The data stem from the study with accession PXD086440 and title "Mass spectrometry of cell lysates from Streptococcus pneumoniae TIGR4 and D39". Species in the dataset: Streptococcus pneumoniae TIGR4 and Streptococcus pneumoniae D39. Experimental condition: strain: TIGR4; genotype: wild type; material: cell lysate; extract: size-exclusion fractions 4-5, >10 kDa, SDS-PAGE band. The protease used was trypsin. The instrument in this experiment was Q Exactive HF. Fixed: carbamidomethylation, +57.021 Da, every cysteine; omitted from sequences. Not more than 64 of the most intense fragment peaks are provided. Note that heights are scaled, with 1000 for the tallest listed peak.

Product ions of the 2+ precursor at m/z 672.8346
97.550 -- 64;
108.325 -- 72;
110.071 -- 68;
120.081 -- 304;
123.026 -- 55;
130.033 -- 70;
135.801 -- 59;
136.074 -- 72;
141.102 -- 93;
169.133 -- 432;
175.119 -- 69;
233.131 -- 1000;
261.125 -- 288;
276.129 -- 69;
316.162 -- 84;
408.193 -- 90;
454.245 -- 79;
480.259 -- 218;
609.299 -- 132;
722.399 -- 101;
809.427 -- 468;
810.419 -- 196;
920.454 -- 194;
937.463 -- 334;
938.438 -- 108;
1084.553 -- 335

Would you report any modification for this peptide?
Yes. Reportable: oxidation on M1.

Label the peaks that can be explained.
175.119 y1
480.259 y4
609.299 y5
809.427 y7
937.463 y8
1084.553 y9
261.125 b2
408.193 b3
316.162 y3-NH3
920.454 y8-NH3
233.131 a2
120.081 imm(F)

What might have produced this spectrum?
1. M[+15.9949]IFQSLEFTGR: 0.99

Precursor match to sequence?
A theoretical m/z of 672.8345 puts the error at +0.2 ppm.

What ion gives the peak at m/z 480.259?
Peak m/z 480.259 -> y4: the last 4 residues (FTGR), charge 1+.

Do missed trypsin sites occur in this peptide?
The peptide contains none.

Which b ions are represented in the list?
b2 and b3.